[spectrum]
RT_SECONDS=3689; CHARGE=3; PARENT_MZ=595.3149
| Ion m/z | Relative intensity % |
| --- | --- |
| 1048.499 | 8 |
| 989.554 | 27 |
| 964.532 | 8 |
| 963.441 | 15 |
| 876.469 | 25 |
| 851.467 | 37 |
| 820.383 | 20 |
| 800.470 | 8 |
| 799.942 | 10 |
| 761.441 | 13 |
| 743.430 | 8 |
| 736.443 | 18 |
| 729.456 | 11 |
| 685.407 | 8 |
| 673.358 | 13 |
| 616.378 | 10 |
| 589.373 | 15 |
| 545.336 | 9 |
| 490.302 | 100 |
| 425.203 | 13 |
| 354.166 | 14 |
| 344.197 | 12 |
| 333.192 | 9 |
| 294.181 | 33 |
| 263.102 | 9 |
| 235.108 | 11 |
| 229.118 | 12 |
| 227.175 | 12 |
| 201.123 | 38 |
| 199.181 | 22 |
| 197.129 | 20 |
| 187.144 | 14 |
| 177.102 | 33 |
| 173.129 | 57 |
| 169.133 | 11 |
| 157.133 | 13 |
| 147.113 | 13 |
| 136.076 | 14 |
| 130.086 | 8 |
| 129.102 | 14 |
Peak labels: [(147.113, "y1 +K"), (294.181, "y2 +F"), (197.129, "y3++ +V"), (490.302, "y4 +P"), (589.373, "y5 +V"), (736.443, "y6 +F"), (851.467, "y7 +D"), (333.192, "b2 +[+57.0215]-FK"), (820.383, "b6"), (1048.499, "b8 +ID"), (129.102, "y1-H2O"), (130.086, "y1-NH3"), (177.102, "a1"), (201.123, "int(ID-CO)"), (229.118, "int(ID)"), (235.108, "int(DF-CO)"), (263.102, "int(DF)"), (344.197, "int(FVP)")]
Likeliest peptide: [+57.0215]-FKQETEIDFVPVFK
Probability: 0.65
Next best: FK[+57.0215]QETEIDFVPVFK (0.05)
The doubt is over which residue is modified.

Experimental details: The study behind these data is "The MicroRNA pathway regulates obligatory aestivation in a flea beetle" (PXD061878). The sample comes from Psylliodes chrysocephalus. Sample conditions: material: whole body, adult females (pool of 4). The protein sample was treated with trypsin for digestion. Fragmentation: HCD; instrument: Q Exactive.